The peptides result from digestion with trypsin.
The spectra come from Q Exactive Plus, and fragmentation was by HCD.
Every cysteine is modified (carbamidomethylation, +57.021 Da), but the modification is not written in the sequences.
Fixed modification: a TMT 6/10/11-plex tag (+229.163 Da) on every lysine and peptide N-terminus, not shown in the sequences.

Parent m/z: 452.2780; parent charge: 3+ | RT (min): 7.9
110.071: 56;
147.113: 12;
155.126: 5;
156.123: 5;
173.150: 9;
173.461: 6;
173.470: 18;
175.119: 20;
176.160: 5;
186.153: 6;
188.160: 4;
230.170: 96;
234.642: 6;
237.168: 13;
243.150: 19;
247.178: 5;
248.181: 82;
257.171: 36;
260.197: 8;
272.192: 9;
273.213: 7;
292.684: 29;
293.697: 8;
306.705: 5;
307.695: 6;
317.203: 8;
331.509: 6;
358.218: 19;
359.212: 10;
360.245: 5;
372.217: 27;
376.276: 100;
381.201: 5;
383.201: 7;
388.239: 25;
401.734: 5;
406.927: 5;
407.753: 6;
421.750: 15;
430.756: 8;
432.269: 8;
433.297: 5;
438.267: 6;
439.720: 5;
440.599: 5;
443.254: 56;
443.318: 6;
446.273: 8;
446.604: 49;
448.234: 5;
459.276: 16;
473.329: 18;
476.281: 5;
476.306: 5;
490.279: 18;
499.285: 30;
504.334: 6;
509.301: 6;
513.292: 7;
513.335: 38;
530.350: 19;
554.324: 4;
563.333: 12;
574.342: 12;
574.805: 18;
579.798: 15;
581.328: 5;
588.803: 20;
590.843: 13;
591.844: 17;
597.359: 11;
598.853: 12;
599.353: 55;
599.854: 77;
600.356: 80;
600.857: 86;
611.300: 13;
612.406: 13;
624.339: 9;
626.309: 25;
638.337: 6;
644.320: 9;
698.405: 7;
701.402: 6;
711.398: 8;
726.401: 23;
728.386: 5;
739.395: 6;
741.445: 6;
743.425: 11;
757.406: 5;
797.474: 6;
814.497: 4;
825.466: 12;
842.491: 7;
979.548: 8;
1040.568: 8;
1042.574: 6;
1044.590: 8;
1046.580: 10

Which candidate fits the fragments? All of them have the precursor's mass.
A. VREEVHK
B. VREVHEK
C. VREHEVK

VREEVHK, labeled A. Matches among the b and y ions: 13 for A, 5 for B and 5 for C.

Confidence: 90%
Fragment matches: y1+ +K (376.276), y2+ +H (513.335), y2++ (257.171), y3+ +V (612.406), y3++ (306.705), y4+ +E (741.445), b3++ +VRE (307.695), b4+ +E (743.425), b4++ (372.217), b5+ +V (842.491), b5++ (421.750), b6+ +H (979.548), b6++ (490.279), b3-NH3+ (597.359), b4-NH3+ (726.401), b5-NH3+ (825.466), a5+ (814.497), precursor-H2O+++ (446.273), precursor-NH3+++ (446.604), H immonium (110.071), intact tag (230.170)